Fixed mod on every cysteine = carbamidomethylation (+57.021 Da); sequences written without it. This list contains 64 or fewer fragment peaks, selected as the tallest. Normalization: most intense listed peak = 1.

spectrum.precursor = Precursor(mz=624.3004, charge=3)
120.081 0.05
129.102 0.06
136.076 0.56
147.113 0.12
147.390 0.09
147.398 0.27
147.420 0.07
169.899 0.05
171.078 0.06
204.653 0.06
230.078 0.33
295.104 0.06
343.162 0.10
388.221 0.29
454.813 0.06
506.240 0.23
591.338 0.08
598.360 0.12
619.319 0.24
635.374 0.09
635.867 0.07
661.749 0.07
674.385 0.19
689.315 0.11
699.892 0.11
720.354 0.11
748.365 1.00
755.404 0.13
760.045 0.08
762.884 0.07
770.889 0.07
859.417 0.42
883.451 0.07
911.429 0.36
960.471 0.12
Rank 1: REYGLEYTGLTDYYK
Conf.: very high, 99%
PTMs: none
Chemical formula: C86H123N19O28
Error: +0.5 ppm
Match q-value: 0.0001
Fragment annotation: y1-H2O at 129.102, imm(Y) at 136.076, y1 at 147.113, b4 at 506.240, b5 at 619.319, y5 at 689.315, b6 at 748.365, y7 at 859.417, b7 at 911.429, y8 at 960.471

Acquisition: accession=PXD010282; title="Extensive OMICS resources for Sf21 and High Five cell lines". Species listed for the study: Spodoptera frugiperda and Trichoplusia ni. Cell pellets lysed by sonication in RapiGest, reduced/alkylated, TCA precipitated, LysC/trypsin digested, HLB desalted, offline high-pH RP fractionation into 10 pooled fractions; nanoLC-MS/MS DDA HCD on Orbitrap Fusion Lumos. The digestion used trypsin. The peak lists were processed by MaxQuant, which moves fragments of known charge to their 1+ m/z.